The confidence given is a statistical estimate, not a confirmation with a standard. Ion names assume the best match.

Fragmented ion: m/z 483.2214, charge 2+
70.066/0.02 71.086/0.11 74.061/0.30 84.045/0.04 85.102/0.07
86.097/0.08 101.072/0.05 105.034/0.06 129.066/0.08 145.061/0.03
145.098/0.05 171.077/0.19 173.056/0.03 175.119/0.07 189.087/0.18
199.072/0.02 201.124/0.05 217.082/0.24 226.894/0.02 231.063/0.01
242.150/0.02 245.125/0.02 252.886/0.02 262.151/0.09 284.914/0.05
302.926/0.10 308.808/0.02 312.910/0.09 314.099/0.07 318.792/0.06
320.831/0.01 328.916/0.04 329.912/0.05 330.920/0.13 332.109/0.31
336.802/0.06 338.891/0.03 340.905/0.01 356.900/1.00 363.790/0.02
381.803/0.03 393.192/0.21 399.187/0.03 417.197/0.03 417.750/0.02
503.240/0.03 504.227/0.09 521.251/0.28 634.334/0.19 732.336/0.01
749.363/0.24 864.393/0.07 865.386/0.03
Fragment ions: a(1) = 74.061 | Q-NH3 immonium = 84.045 | L/I immonium = 86.097 | Q immonium = 101.072 | y(1) = 175.119 | a(2) = 189.087 | b(2)-H2O = 199.072 | b(2) = 217.082 | int(DD) = 231.063 | int(LQ) = 242.150 | y(2)-NH3 = 245.125 | y(2) = 262.151 | b(3)-H2O = 314.099 | b(3) = 332.109 | y(3) = 393.192 | y(4)-H2O = 503.240 | y(4)-NH3 = 504.227 | y(4) = 521.251 | y(5) = 634.334 | y(6)-NH3 = 732.336 | y(6) = 749.363 | y(7) = 864.393
Candidates, best first:
1) TDDLQMSR | very strong, 99%
Mods: none; Chemical formula: C37H64N12O16S; Mass error: -0.2 ppm; Explained intensity: 51%; Bonds covered: 7 of 7; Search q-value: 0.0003; Species: Trypanosoma cruzi; Measured neutral mass: 964.428 Da; Residues the ladder does not order: none

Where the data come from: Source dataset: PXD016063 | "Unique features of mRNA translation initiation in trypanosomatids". The study covers Leishmania tarentolae and Trypanosoma cruzi strain CL Brener. The study determines the cryo-EM structure of the 43S pre-initiation complex from Trypanosoma cruzi and compares features with mammals. Mass spectrometry identified the protein composition of purified initiation complexes, including a kinetoplastid-specific DDX60-like helicase. Protein cleavage by trypsin. Acquisition instrument: Q Exactive.